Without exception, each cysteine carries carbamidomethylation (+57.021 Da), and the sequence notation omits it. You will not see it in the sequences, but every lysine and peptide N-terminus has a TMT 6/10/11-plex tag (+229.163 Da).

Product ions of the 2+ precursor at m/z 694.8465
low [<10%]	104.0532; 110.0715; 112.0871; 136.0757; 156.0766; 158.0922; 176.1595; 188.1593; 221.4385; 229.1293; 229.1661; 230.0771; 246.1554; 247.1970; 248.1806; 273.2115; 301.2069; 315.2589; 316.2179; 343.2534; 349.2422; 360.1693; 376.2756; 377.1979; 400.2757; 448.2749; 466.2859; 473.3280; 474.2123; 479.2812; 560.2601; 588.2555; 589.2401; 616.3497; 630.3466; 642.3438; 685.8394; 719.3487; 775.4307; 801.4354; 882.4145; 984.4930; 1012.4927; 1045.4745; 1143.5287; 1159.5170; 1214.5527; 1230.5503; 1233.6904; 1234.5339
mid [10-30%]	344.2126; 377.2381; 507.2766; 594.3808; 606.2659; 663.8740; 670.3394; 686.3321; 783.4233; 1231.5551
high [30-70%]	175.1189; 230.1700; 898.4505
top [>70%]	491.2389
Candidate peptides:
* NYYIN(+0.98)NMAR, firm
Calculated monoisotopic mass: 1387.6757 Da | Mass error: +2.0 ppm | Explained intensity: 68% | Bond coverage: 8 of 8 | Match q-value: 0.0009 | Residues the ladder does not order: none
Identified fragments: y1 (175.1189) | y2 (246.1554) | y3 (377.1979) | y4 (491.2389) | y5 (606.2659) | y6 (719.3487) | y7 (882.4145) | y8 (1045.4745) | b1 (344.2126) | b2 (507.2766) | b3 (670.3394) | b4 (783.4233) | b5 (898.4505) | b6 (1012.4927) | b7 (1143.5287) | y1-17 (158.0922) | y2-17 (229.1293) | y3-17 (360.1693) | y4-17 (474.2123) | y5-17 (589.2401) | a1 (316.2179) | a2 (479.2812) | a3 (642.3438) | a6 (984.4930) | parent-18^2 (685.8394) | parent-17^2 (686.3321) | N(+0.98)N internal (230.0771) | imm M (104.0532) | imm R-17 (112.0871) | imm Y (136.0757) | intact tag (230.1700)

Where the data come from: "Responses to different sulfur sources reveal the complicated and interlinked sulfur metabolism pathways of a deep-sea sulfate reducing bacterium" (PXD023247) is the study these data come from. organism=Oceanidesulfovibrio marinus. Recorded for this sample: run type: fraction series; strain: CS1; material: cells. The peptides result from digestion with trypsin. Peptides were fragmented with HCD and the spectra were recorded on Q Exactive Plus.